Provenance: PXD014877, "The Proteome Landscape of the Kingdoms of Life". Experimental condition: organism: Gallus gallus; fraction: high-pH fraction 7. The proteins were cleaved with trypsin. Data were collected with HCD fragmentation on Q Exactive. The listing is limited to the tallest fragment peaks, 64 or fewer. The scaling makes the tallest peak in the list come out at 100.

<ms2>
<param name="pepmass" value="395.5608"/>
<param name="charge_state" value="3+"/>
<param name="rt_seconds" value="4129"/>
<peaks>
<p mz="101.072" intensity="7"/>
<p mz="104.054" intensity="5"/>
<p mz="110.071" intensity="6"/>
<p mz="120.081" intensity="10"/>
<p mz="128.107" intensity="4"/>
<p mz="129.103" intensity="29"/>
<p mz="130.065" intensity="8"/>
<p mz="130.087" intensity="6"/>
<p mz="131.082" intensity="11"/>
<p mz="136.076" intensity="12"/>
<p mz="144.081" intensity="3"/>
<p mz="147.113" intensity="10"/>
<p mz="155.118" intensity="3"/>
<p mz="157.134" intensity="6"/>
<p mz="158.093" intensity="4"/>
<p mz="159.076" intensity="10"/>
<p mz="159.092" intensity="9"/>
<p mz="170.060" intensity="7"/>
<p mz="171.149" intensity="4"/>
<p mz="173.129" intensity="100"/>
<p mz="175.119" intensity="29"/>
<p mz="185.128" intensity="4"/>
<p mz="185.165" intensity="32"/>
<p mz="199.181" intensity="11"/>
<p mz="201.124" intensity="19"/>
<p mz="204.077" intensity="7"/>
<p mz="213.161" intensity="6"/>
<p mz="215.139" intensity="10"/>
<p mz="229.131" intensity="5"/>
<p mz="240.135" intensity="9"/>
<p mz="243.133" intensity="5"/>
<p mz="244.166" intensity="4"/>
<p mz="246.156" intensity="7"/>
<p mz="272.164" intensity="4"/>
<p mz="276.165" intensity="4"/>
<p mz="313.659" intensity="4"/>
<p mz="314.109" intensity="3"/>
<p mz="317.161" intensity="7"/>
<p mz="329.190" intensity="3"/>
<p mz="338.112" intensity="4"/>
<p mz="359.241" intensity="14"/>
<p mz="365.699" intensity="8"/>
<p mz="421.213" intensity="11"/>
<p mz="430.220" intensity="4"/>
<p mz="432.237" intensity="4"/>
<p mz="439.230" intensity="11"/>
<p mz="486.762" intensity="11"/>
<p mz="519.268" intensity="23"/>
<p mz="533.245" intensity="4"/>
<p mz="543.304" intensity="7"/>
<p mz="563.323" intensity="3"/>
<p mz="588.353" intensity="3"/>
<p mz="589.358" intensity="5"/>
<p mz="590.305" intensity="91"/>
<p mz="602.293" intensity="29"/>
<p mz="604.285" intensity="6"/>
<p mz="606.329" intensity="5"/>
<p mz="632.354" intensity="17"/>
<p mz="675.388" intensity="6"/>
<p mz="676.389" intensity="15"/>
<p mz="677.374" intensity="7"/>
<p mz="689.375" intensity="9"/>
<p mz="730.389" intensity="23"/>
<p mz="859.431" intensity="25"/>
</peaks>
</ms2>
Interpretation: VLIEKYYTR (confidence 0.50); else VIIEKYYTR (confidence 0.50)
The I/L forms fit the peaks equally well.
Measured neutral mass: 1183.661 Da
Assignments (first sequence):
- immonium Y, 136.076
- y(1)-NH3, 158.093
- y(1), 175.119
- a(2), 185.165
- b(2), 213.161
- y(2), 276.165
- y(5)(2+), 365.699
- y(6)(2+), 430.220
- y(3), 439.230
- y(7)(2+), 486.762
- y(8)(2+), 543.304
- y(4), 602.293
- y(5), 730.389
- y(6), 859.431